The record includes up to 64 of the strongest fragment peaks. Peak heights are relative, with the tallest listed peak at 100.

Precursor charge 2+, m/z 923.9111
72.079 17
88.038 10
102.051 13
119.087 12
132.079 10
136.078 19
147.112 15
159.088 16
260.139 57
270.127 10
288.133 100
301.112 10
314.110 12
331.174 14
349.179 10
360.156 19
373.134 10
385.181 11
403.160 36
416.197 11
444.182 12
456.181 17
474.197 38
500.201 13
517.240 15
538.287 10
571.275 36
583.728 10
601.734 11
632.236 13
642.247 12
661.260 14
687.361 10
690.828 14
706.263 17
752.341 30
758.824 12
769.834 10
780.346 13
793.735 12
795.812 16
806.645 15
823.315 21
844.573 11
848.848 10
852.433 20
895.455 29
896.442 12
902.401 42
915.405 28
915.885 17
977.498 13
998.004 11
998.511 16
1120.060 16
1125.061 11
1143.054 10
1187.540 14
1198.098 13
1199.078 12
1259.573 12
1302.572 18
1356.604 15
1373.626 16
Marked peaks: 147.112 [y1 +K]; 538.287 [y4 +EYV]; 895.455 [y7 +GEK(+43.01)]; 1187.540 [y9 +YE]; 1302.572 [y10 +D]; 1373.626 [y11 +A]; 780.346 [y13++ +DA]; 288.133 [b2 +TW]; 403.160 [b3 +D]; 474.197 [b4 +A]; 823.315 [b7 +ADY]; 1356.604 [y11-NH3]; 270.127 [b2-H2O]; 456.181 [b4-H2O]; 642.247 [b6-H2O]; 260.139 [a2]; 915.405 [p-NH3++]; 373.134 [int(DAAD)]; 72.079 [immonium V]; 88.038 [immonium D]; 136.078 [immonium Y]
Likeliest peptide: TWDAADYEGEK(+43.01)EYVK
Match confidence: 0.85
Calculated mass: 1845.8057 Da
Explained intensity: 45%
Cleavages seen: 9 of 14
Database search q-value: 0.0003
Source protein: Nitrous-oxide reductase (nosZ, I3R9L6)
Protein's organism: Haloferax mediterranei
Neutral mass: 1845.808 Da
Order not shown by the fragments: T1-W2, G9-K11, E12-V14

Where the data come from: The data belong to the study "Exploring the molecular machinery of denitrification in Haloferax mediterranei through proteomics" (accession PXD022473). Species: Haloferax mediterranei ATCC 33500. Experimental condition: strain: R-4 (ATCC 33500); material: membrane fraction (detergent micelles); genotype: wild type; treatment: anaerobic with 50 mM nitrate (denitrifying); time: 6 days anaerobic incubation; medium: 20% salt water with 0.5% yeast extract; extract: Triton X-100 solubilised membrane proteins; method: reversed-phase peptide LC, positive ESI QTOF, Auto MS/MS. Proteins were proteolysed with trypsin. Fragmentation was carried out by CID.